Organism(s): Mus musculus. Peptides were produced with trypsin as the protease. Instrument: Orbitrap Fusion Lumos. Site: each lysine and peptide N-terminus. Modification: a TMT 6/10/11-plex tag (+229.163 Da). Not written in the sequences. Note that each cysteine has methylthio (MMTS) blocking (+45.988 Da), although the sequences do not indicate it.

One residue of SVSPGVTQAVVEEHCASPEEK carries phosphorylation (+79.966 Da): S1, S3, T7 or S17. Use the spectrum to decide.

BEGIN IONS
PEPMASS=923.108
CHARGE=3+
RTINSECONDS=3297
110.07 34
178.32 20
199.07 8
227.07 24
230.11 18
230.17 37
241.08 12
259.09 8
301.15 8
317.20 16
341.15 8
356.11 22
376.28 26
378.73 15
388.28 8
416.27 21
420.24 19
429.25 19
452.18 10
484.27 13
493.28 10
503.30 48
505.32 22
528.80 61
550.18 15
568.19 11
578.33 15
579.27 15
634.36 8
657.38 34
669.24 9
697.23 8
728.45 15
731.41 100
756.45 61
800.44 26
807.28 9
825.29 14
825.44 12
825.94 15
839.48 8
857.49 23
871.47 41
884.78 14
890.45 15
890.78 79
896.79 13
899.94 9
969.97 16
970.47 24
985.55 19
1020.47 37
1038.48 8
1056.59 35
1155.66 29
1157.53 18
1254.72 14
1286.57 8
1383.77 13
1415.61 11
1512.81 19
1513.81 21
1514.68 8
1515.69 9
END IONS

Modification at S17 explains b(7) at 857.49, b(9) at 1056.59 and b(10) at 1155.66; modification at T7 does not. Take b(3) at 503.30, b(6) at 756.45 and b(9) at 1056.59: this evidence fits S17 and not S3. The site that agrees with b(3) at 503.30, b(6) at 756.45 and b(9) at 1056.59 is S17 and not S1. S17 is the modified position, so the peptide reads SVSPGVTQAVVEEHCAS(+79.97)PEEK.

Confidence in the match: near certain, 99%
Identified fragments: 110.07 imm. H; 230.11 internal TQ; 230.17 tag ion; 241.08 internal EE-H2O; 259.09 internal EE; 301.15 internal TQA; 317.20 b(1); 376.28 y(1); 388.28 a(2); 416.27 b(2); 503.30 b(3); 505.32 y(2); 579.27 y(8)-H3PO4 2+; 634.36 y(3); 657.38 b(5); 728.45 a(6); 731.41 y(4); 756.45 b(6); 800.44 y(5)-H3PO4; 825.44 b(14) 2+; 825.94 b(14) 2+ isotope; 839.48 b(7)-H2O; 857.49 b(7); 871.47 y(6)-H3PO4; 890.45 prec-H3PO4 3+; 899.94 b(15) 2+; 969.97 b(17)-H3PO4 2+; 970.47 b(17)-H3PO4 2+ isotope; 985.55 b(8); 1020.47 y(7)-H3PO4; 1056.59 b(9); 1155.66 b(10); 1157.53 y(8)-H3PO4; 1254.72 b(11); 1286.57 y(9)-H3PO4; 1383.77 b(12); 1415.61 y(10)-H3PO4; 1512.81 b(13); 1513.81 b(13) isotope; 1514.68 y(11)-H3PO4; 1515.69 y(11)-H3PO4 isotope